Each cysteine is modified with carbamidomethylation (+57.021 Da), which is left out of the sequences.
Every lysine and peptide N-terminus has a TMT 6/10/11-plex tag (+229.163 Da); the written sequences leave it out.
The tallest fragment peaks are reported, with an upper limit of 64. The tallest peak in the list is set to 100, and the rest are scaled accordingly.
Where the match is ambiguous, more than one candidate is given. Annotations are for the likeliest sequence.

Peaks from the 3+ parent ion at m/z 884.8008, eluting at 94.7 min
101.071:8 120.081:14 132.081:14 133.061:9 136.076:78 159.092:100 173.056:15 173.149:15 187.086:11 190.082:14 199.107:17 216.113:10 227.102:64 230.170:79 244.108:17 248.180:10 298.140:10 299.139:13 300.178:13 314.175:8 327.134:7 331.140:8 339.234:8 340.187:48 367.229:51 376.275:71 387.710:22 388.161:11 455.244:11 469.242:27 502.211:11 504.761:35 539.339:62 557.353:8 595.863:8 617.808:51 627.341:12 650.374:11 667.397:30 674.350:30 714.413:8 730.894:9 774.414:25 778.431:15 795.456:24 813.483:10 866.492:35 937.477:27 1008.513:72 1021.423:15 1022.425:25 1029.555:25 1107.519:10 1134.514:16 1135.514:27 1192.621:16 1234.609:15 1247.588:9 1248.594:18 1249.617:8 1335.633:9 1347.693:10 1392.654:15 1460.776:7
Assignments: 376.28 = y1 | 539.34 = y2 | 667.40 = y3 | 795.46 = y4 | 866.49 = y5 | 1029.56 = y6 | 1192.62 = y7 | 367.23 = b1 | 627.34 = b3 | 314.18 = b3^2 | 774.41 = b4 | 387.71 = b4^2 | 937.48 = b5 | 469.24 = b5^2 | 1008.51 = b6 | 504.76 = b6^2 | 1234.61 = b8 | 617.81 = b8^2 | 1347.69 = b9 | 674.35 = b9^2 | 1460.78 = b10 | 730.89 = b10^2 | 650.37 = y3-NH3 | 778.43 = y4-NH3 | 339.23 = a1 | 199.11 = PE-CO internal | 227.10 = PE internal | 298.14 = APE internal | 299.14 = YY-CO internal | 327.13 = YY internal | 340.19 = PEL internal | 101.07 = imm Q | 120.08 = imm F | 136.08 = imm Y | 230.17 = cleaved tag
Proposed peptide: HPYFYAPELLYYAQQYK [0.99]
Matched intensity: 69%; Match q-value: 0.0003; Protein match: Albumin (ALB, P49822); Order taken from the database: P2-Y3, P7-E8

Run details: Sample species: Canis lupus familiaris. Sample details: material: cerebrospinal fluid; multiplexed groups: intervertebral disc herniation and healthy control, with pooled internal standard. Proteolysis: trypsin. Instrument = Q Exactive Plus.